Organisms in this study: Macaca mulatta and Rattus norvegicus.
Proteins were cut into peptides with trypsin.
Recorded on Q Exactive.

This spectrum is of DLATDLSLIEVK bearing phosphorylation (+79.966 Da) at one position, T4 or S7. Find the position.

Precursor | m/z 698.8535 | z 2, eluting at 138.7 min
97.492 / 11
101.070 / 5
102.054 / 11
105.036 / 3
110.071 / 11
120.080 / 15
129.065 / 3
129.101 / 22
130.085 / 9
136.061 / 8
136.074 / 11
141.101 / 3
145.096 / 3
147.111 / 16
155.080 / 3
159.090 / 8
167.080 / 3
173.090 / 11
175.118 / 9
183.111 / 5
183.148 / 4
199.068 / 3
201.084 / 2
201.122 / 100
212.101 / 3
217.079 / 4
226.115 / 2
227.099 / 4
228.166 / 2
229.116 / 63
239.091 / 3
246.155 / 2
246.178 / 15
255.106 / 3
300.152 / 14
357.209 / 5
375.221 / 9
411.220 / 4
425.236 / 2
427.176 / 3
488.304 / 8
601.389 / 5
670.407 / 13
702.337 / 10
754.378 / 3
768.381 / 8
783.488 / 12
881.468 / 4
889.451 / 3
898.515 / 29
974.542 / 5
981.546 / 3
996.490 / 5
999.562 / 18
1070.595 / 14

The site that agrees with y6+ at 768.381, y7+ at 881.468 and y8+ at 996.490 is S7 and not T4. The modified site is S7, giving DLATDLS[+79.9663]LIEVK.

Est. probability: 99%
Annotated peaks: 102.054 imm(E), 129.101 y1-H2O+, 130.085 y1-NH3+, 145.096 internal AT-CO, 147.111 y1+, 155.080 internal AT-H2O, 173.090 internal AT, 199.068 internal TD-H2O, 201.122 a2+, 217.079 internal TD, 228.166 y2-H2O+, 229.116 b2+, 246.178 y2+, 300.152 b3+, 357.209 y3-H2O+, 375.221 y3+, 488.304 y4+, 601.389 y5+, 670.407 y6-H3PO4+, 768.381 y6+, 783.488 y7-H3PO4+, 881.468 y7+, 898.515 y8-H3PO4+, 996.490 y8+, 999.562 y9-H3PO4+, 1070.595 y10-H3PO4+